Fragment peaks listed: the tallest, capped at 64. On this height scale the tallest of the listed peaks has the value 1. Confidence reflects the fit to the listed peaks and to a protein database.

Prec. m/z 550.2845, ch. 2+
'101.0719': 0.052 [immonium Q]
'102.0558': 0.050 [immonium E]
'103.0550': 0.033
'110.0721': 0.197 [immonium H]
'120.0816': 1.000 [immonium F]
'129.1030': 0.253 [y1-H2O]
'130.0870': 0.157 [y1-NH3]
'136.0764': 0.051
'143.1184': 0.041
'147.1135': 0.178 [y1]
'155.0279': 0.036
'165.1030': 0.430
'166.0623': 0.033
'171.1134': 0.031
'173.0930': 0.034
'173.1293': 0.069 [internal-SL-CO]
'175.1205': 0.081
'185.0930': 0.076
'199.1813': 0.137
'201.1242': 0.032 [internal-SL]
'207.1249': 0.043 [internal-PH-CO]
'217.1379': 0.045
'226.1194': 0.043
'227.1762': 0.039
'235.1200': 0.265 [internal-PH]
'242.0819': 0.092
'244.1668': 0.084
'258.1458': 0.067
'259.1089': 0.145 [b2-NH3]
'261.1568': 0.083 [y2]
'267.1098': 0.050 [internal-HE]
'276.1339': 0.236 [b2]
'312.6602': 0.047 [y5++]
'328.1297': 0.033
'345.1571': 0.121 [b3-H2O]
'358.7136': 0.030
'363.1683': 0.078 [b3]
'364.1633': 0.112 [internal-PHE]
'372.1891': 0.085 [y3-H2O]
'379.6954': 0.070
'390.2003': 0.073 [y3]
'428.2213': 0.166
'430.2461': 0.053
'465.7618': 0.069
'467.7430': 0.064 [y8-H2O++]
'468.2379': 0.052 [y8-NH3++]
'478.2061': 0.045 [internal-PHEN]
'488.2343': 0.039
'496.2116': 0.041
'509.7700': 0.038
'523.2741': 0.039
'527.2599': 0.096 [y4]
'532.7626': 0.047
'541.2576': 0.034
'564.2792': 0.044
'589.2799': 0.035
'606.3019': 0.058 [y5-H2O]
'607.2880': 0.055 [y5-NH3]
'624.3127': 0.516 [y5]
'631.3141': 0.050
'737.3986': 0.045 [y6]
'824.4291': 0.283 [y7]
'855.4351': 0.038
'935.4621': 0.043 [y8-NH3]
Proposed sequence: FQSLPHENK, probability 99%
Mods: none
Mass error: +7.8 ppm
Matched intensity: 68%
Source protein: Cystatin-B (CSTB, P04080)
Residues: 70-78
Species: Homo sapiens

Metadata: The sample was prepared from Homo sapiens. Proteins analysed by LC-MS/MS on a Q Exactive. Sample conditions: method: Q Exactive, LC-MS/MS. Fragmentation: HCD.